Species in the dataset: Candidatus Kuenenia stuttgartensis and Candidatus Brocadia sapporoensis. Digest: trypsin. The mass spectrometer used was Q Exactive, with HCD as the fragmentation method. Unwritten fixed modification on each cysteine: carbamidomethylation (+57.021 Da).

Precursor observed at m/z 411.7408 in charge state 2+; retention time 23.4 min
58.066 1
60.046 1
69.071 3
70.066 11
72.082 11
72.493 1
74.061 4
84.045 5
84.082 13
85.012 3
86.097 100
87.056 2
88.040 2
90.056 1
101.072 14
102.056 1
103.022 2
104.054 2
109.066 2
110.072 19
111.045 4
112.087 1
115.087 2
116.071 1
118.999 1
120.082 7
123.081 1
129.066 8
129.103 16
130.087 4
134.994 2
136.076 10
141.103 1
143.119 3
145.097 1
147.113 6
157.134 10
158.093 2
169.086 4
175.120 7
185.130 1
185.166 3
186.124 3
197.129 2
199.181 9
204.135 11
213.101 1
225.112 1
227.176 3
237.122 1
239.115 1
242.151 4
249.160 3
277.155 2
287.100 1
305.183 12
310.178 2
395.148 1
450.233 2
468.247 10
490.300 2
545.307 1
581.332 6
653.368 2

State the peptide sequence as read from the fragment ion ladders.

Converting the precursor at m/z 411.7408 (2+) to neutral mass gives 821.467 Da.

Reading the y ions from the C-terminus, with water plus a proton (19.018) as the start:
y1 147.113: +128.095 = K
y2 204.135: +57.022 = G
y3 305.183: +101.048 = T
y4 468.247: +163.064 = Y
y5 581.332: +113.085 = L/I
What remains between the final y ion and the whole peptide (MH+)? 241.14 = a gap consistent with L/I + Q

Reading from the N-terminal end, the b series starts at a proton (1.007):
b(n) 129.066: +128.059 = a gap consistent with Q, or A + G
b(n) 242.151: +113.085 = L/I

So far the sequence reads {128.059}LLYTGK, with masses in place of the unread parts. L stands for leucine or isoleucine, which have the same mass.

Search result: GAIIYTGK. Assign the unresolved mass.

128.059: GA, 128.059 by calculation
Its calculated mass is 821.465 Da, and the precursor gives 821.467.

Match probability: 0.99
Assignments: imm. T = 74.061; imm. K-NH3 = 84.082; imm. L/I = 86.097; a2 = 101.072; b2 = 129.066; y1-H2O = 129.103; y1-NH3 = 130.087; imm. Y = 136.076; y1 = 147.113; int(AI-CO) = 157.134; int(AI) = 185.130; y2-H2O = 186.124; int(II-CO) = 199.181; y2 = 204.135; int(II) = 227.176; b3 = 242.151; int(IY-CO) = 249.160; int(IY) = 277.155; y3 = 305.183; y4-H2O = 450.233; y4 = 468.247; y5 = 581.332